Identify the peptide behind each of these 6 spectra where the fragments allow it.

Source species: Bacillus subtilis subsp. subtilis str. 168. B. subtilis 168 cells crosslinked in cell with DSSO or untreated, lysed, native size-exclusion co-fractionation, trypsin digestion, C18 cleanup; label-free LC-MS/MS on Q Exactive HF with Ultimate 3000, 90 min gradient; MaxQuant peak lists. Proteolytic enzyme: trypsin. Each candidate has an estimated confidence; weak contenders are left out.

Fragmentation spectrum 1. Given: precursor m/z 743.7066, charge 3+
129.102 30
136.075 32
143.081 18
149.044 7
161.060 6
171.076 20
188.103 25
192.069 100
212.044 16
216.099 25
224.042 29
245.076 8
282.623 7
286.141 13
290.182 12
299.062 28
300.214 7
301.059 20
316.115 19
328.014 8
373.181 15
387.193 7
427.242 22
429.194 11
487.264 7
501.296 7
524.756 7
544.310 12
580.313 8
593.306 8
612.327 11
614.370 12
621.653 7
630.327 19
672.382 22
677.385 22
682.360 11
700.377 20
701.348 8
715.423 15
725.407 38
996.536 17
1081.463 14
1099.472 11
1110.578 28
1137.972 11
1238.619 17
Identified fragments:
Imm-Y 136.075
a2 188.103
b2 216.099
y2 290.182
int DEA 316.115
y3 427.242
int DEAL 429.194
y5 677.385
y11++ 701.348
y8 996.536
y9 1110.578
y10 1238.619
Ranking:
1. NTDEALLAYQNGYVHLHTR[Methyl] - about even

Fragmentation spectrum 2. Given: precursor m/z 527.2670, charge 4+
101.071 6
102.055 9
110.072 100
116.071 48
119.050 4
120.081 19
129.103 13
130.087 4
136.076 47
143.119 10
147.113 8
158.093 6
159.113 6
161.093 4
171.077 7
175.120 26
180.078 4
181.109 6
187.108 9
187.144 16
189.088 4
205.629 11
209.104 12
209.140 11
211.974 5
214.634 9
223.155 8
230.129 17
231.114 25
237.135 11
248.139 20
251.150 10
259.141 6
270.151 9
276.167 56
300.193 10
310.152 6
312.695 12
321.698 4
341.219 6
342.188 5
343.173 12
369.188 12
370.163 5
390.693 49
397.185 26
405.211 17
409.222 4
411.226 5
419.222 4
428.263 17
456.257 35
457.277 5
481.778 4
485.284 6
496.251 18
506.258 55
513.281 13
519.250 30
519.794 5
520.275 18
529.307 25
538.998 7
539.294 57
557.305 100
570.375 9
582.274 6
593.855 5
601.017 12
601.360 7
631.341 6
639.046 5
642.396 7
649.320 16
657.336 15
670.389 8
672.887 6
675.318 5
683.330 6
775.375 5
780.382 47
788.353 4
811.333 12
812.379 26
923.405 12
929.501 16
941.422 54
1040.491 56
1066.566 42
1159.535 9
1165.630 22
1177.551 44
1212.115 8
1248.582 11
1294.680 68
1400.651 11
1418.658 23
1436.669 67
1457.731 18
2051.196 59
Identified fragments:
a1 102.055
Imm-H 110.072
Imm-Y 136.076
y1-NH3 158.093
int ST-CO 161.093
int ST-H2O 171.077
y1 175.120
int AH-CO 181.109
int ST 189.088
int AH 209.104
int HV-CO 209.140
int HV 237.135
y2-NH3 259.141
b5-H2O++ 270.151
y2 276.167
int TAH 310.152
b3 343.173
int STAH 397.185
y3 405.211
int TAHV 409.222
a4 428.263
b4 456.257
y4 506.258
a5 529.307
b5-H2O 539.294
b5 557.305
a6 642.396
y5 649.320
b6 670.389
y11++ 675.318
y13++ 775.375
y6 812.379
y7-H2O 923.405
b9 929.501
y7 941.422
y8 1040.491
b10 1066.566
y9-H2O 1159.535
b11 1165.630
y9 1177.551
y10 1248.582
b12 1294.680
y12-H2O 1418.658
y12 1436.669
b13 1457.731
Ranking:
1. ERGITISTAHVEYE[Methyl]TETR - highly likely

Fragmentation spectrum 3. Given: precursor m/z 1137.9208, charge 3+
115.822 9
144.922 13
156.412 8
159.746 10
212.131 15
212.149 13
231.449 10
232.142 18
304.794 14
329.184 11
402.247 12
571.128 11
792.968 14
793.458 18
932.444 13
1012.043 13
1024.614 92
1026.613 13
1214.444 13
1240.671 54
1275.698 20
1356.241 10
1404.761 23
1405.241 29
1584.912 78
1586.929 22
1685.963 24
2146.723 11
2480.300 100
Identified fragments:
y2 232.142
int ITN 329.184
y4 402.247
y15++ 792.968
b9 932.444
y18++ 1012.043
y10 1024.614
y24++ 1240.671
y12 1275.698
y27++ 1404.761
y15 1584.912
y16 1685.963
y24 2480.300
Ranking:
1. GASC[+71.0371]TITNIGSAGGQW[+3.9949]FTPVINHPEVAILGIGR - less likely

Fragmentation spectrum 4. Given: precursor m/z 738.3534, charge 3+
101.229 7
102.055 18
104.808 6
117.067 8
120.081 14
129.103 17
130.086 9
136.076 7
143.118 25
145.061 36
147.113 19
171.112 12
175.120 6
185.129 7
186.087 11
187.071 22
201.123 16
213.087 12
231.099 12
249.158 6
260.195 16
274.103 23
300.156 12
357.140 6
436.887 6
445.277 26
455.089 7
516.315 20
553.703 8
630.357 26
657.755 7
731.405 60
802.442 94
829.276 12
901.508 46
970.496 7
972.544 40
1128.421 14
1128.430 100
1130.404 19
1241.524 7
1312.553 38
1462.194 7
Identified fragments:
Imm-E 102.055
a2 117.067
y1-H2O 129.103
y1-NH3 130.086
int AV-CO 143.118
b2 145.061
y1 147.113
int AV 171.112
int IA 185.129
int NA 186.087
int GE 187.071
int ET-H2O 213.087
int ET 231.099
y2 260.195
b3 274.103
int IAD 300.156
b4-H2O 357.140
y4 445.277
y5 516.315
y6 630.357
y7 731.405
y8 802.442
b8 829.276
y9 901.508
y19++ 970.496
y10 972.544
b11 1128.430
b12 1241.524
b13 1312.553
Ranking:
1. SGETEDSTIADIAVATNAGQIK plus a sodium ion in place of a proton (+21.982 Da), site not determined - highly likely

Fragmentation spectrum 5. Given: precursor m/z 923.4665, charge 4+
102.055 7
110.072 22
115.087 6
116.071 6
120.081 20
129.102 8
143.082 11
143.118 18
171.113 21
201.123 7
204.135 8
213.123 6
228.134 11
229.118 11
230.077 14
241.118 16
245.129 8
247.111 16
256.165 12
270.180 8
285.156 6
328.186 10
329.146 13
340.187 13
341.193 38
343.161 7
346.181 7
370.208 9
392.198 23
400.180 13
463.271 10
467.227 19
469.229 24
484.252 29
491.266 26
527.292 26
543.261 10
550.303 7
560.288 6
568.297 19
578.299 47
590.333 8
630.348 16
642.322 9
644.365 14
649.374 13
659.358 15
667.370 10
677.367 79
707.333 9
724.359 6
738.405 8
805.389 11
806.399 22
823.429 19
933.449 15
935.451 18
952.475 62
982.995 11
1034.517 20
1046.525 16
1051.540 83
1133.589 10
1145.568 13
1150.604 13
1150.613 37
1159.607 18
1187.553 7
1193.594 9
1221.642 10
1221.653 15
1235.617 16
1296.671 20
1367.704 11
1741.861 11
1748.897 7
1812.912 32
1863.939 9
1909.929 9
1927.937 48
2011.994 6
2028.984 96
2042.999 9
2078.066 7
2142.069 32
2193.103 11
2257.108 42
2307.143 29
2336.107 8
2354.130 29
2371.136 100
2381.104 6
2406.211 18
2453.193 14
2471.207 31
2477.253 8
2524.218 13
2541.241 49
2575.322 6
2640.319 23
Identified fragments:
Imm-E 102.055
Imm-H 110.072
a2 115.087
y1-H2O 129.102
b2 143.082
int VA-CO 143.118
int VA 171.113
int VE-CO 201.123
y2 204.135
int PE[Methyl]-CO 213.123
int LN 228.134
int VE 229.118
int ND 230.077
int PE[Methyl] 241.118
b3 256.165
int VVA 270.180
int AVN 285.156
int VEV 328.186
int VND 329.146
int PE[Methyl]V 340.187
y3 341.193
int NDL 343.161
b4 370.208
int AVND 400.180
y8++ 467.227
int PE[Methyl]VE 469.229
b5 484.252
y5 527.292
int PE[Methyl]VEV 568.297
y6 642.322
int PE[Methyl]VEVV 667.370
b7-NH3 707.333
b7 724.359
y7 805.389
b8-NH3 806.399
b8 823.429
y8 933.449
b9-NH3 935.451
b9 952.475
b10-NH3 1034.517
y9 1046.525
b10 1051.540
b11-NH3 1133.589
b11 1150.613
y10 1159.607
b12 1221.653
y22++ 1235.617
y11 1296.671
y12 1367.704
y15 1741.861
y16 1812.912
y17-CH4SO 1863.939
y17-H2O 1909.929
y17 1927.937
y18 2028.984
y19-CH4SO 2078.066
y19 2142.069
y20-CH4SO 2193.103
y20 2257.108
b22-NH3 2307.143
y21-NH3 2354.130
y21 2371.136
y22-CH4SO 2406.211
y22-NH3 2453.193
y23-CH4SO 2477.253
y23-NH3 2524.218
y23 2541.241
y24 2640.319
Ranking:
1. AALNNPE[Methyl]VEVVAVNDLTDANM[Oxidation]LAHLLQYDSVHGK - highly likely

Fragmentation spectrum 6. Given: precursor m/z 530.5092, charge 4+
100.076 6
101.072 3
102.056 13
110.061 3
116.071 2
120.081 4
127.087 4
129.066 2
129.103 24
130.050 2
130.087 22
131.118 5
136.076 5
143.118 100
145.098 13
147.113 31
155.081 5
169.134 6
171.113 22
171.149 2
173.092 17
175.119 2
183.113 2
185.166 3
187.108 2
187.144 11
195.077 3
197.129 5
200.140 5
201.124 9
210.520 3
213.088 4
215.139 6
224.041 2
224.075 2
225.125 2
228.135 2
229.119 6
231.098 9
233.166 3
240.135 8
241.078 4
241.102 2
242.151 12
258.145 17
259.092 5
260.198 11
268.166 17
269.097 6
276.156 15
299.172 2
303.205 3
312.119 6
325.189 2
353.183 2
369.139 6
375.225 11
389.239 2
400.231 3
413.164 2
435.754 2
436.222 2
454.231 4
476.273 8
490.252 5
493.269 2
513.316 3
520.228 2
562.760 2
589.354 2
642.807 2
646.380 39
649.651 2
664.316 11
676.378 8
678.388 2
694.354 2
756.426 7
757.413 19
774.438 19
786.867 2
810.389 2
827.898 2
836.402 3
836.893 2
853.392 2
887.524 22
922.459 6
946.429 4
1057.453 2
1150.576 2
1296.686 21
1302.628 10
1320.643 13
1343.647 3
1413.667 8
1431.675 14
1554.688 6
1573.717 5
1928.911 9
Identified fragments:
Imm-E 102.056
y1-H2O 129.103
y1-NH3 130.087
a2 143.118
y1 147.113
b2 171.113
int AGI 242.151
y2-H2O 258.145
y2 276.156
y3 375.225
y4 490.252
y9++ 562.760
y14++ 810.389
y7 853.392
y11-H2O 1302.628
y11 1320.643
y12-H2O 1431.675
Ranking:
1. AVEEAGIEPVDRPEIDVEK plus an aluminium ion in place of three protons (+23.958 Da), site not determined - highly likely